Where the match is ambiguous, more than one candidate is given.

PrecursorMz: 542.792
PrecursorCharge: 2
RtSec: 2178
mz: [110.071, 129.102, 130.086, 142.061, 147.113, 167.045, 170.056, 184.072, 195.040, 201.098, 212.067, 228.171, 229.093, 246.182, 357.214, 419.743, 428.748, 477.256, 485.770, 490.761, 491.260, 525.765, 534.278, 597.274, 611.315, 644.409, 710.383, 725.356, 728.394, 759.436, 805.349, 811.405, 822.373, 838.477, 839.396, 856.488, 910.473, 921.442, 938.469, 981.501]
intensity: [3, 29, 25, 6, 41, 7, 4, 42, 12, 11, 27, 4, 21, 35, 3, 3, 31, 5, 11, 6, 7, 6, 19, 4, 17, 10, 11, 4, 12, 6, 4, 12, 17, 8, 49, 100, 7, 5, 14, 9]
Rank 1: NNPDRLEVK
Match probability: 99%
Competing matches: -
Backbone bonds with an ion: 7 of 8 | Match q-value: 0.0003 | Observed mass: 1083.569 Da | Residues whose order the peaks leave open: L6-E7
Peak labels:
y1-H2O+: 129.10
y1-NH3+: 130.09
y1+: 147.11
a2+: 201.10
b2-NH3+: 212.07
y2-H2O+: 228.17
b2+: 229.09
y2+: 246.18
y3-H2O+: 357.21
y7-H2O++: 419.74
y7++: 428.75
y8-NH3++: 477.26
y8++: 485.77
precursor-NH3++: 534.28
b5+: 597.27
PDRLE internal: 611.32
y5+: 644.41
PDRLEV internal: 710.38
y6+: 759.44
a7+: 811.41
b7-NH3+: 822.37
y7-H2O+: 838.48
b7+: 839.40
y7+: 856.49
a8+: 910.47
b8-NH3+: 921.44
b8+: 938.47

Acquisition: Enzymatic digestion was performed using trypsin. Fragmentation by HCD; spectra measured on Orbitrap Exploris 480.